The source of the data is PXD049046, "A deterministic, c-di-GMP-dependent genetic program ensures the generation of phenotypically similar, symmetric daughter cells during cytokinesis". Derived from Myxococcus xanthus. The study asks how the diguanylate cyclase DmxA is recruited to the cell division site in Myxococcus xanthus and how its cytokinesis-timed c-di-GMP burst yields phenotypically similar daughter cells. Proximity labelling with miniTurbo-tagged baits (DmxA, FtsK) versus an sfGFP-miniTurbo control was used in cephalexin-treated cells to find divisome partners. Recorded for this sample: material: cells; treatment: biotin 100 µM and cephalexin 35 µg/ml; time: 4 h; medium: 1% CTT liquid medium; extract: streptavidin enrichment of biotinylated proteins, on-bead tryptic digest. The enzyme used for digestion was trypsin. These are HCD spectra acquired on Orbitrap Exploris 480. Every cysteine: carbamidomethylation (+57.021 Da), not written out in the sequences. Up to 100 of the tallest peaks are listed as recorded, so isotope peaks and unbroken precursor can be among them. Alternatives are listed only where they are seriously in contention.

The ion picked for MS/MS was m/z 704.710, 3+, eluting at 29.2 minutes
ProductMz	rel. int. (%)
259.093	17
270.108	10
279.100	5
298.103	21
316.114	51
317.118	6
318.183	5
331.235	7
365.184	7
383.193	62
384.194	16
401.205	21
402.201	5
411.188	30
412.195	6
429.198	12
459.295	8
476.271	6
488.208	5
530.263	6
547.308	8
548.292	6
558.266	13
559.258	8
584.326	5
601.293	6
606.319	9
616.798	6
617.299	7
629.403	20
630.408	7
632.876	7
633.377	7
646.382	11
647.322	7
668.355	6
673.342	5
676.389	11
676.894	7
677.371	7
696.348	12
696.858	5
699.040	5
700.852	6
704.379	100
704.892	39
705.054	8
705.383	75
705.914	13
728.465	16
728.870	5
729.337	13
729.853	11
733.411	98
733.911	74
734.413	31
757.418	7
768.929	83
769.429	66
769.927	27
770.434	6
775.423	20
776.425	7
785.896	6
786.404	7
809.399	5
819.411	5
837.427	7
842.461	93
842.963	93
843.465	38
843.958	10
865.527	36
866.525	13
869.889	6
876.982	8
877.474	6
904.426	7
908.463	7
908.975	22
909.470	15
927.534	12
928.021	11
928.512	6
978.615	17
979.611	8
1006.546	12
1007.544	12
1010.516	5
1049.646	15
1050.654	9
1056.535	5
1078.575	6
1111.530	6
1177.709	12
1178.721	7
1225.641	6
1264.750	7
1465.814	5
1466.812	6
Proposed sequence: EEGIFAGGSSGAAIHVAVQLAK, 0.99
Molecular formula: C93H150N26O30; Matched intensity: 59%; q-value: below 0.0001; Observed mass: 2111.108 Da
What each peak is:
* 259.09 = b2
* 298.10 = b3-H2O
* 316.11 = b3
* 317.12 = b3 isotope
* 318.18 = GIF internal
* 331.24 = y3
* 401.21 = a4
* 411.19 = b4-H2O
* 412.20 = b4-H2O isotope
* 429.20 = b4
* 459.30 = y4
* 558.27 = b5-H2O
* 629.40 = y6
* 630.41 = y6 isotope
* 632.88 = y13^2
* 633.38 = y13^2 isotope
* 676.39 = y14^2
* 676.89 = y14^2 isotope
* 728.47 = y7
* 733.41 = y16^2
* 733.91 = y16^2 isotope
* 734.41 = y16^2 2nd isotope
* 768.93 = y17^2
* 769.43 = y17^2 isotope
* 769.93 = y17^2 2nd isotope
* 770.43 = y17^2 3rd isotope
* 842.46 = y18^2
* 842.96 = y18^2 isotope
* 843.47 = y18^2 2nd isotope
* 865.53 = y8
* 866.53 = y8 isotope
* 927.53 = y20^2
* 978.62 = y9
* 979.61 = y9 isotope
* 1049.65 = y10
* 1050.65 = y10 isotope
* 1177.71 = y12
* 1178.72 = y12 isotope
* 1264.75 = y13
* 1465.81 = y16
* 1466.81 = y16 isotope